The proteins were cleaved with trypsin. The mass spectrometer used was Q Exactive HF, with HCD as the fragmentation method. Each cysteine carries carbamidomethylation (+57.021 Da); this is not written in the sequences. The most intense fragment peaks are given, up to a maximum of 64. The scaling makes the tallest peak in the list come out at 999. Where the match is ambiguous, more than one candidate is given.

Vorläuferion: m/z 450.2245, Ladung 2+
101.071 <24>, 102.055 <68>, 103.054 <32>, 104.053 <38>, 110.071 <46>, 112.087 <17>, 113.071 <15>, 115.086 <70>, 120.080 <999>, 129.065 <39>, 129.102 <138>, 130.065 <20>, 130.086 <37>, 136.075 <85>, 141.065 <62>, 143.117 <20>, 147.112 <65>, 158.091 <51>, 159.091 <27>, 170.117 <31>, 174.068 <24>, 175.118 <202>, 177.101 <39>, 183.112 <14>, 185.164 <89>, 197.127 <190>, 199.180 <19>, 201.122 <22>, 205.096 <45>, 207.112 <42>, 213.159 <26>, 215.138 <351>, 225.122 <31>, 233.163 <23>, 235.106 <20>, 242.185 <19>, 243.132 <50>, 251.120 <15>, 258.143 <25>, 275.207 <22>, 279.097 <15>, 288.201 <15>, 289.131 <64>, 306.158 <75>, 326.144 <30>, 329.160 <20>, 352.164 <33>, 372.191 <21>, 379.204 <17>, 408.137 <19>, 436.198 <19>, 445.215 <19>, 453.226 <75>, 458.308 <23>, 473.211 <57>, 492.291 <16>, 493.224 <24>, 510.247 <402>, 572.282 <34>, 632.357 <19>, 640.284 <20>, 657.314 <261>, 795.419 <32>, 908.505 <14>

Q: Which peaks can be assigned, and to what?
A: 175.118 [y1 +R], 306.158 [y2 +M], 453.226 [y3 +F], 510.247 [y4 +G], 657.314 [y5 +F], 329.160 [y5^2+], 243.132 [b2 +EL], 158.091 [y1-17], 289.131 [y2-17], 436.198 [y3-17], 493.224 [y4-17], 640.284 [y5-17], 225.122 [b2-18], 372.191 [b3-18], 102.055 [a1], 215.138 [a2], 177.101 [int. FG-28], 205.096 [int. FG], 352.164 [int. FGF], 104.053 [M immonium], 112.087 [R-17 immonium], 120.080 [F immonium]

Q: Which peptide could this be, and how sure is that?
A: ELFGFMR
Conf.: 99%

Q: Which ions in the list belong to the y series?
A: y1, y2, y3, y4 and y5.

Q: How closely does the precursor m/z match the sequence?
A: Referenced to the computed m/z of 450.2258, the error is -3.0 ppm.

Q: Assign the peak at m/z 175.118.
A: m/z: 175.118 | Ion: y1 | Description: the last residue (R), charge 1+

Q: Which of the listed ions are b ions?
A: b2.